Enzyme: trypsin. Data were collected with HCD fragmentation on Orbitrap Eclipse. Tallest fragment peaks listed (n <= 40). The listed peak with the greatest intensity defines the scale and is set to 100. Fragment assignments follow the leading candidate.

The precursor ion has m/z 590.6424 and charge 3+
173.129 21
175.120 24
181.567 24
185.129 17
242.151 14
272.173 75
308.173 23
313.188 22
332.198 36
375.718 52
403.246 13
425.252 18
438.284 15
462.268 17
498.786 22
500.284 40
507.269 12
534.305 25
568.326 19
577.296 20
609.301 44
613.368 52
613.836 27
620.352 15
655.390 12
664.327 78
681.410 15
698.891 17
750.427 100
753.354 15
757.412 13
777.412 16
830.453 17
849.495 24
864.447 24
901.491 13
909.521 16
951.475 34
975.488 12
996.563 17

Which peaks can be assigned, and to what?
y1: 175.120
y4: 462.268
y5: 577.296
y6: 664.327
y7: 777.412
y8: 864.447
y9: 951.475
b6: 609.301
b10-H2O: 975.488

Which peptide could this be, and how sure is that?
DHVGVTPLSSLSDSVTR
ID confidence: confident, 99%